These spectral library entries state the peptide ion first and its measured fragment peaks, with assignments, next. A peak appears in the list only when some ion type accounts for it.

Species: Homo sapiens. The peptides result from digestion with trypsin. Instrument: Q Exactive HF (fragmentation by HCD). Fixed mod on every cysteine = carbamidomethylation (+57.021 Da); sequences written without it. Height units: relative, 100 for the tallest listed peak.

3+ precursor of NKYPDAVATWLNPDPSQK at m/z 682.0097
147.113 : 3 y1
159.092 : 60 immonium W
213.087 : 10 int. PD
226.118 : 8 b2-NH3
228.133 : 4 int. LN
243.145 : 10 b2
258.143 : 3 y2-NH3
260.141 : 4 int. TW-CO
272.175 : 2 int. WL-CO
275.169 : 2 y2
284.124 : 7 int. PDA
288.133 : 6 int. TW
295.140 : 3 int. PSQ-H2O
300.171 : 2 int. WL
313.150 : 3 int. PSQ
327.129 : 2 int. NPD
336.169 : 3 y6++
362.203 : 3 y3
383.194 : 3 int. PDAV
394.701 : 2 b7++
406.209 : 13 b3
441.245 : 8 y4-H2O
442.233 : 3 y4-NH3
454.232 : 2 int. PDAVA
459.256 : 100 y4
471.744 : 3 b9-H2O++
472.233 : 2 b9-NH3++
556.265 : 2 y5-H2O
574.280 : 2 y5
654.317 : 2 y6-NH3
671.335 : 55 y6
689.329 : 18 b6
768.356 : 4 y7-NH3
785.377 : 36 y7
788.395 : 12 b7
842.413 : 2 b8-NH3
859.425 : 9 b8
898.463 : 21 y8
942.471 : 17 b9-H2O
960.482 : 17 b9
1128.563 : 2 b10-H2O
1129.545 : 2 b10-NH3
1146.566 : 6 b10
1185.596 : 2 y10
1186.591 : 3 y10 M+1
Conf.: 99%

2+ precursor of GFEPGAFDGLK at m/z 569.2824
84.044 : 15 immonium E-H2O
84.081 : 20 immonium K-NH3
86.096 : 92 immonium L/I
102.055 : 20 immonium E
120.081 : 53 immonium F
127.087 : 3 int. PG-CO
129.102 : 19 y1-H2O
130.086 : 9 y1-NH3
147.113 : 17 y1
155.082 : 7 int. PG
177.102 : 100 a2
205.097 : 49 b2
226.120 : 3 int. PGA
317.218 : 19 y3
373.187 : 6 int. PGAF
402.716 : 25 y8++
432.247 : 9 y4
488.214 : 15 b5
579.310 : 14 y5
650.348 : 4 y6
707.372 : 35 y7
786.415 : 4 y8-H2O
804.424 : 60 y8
Conf.: 99%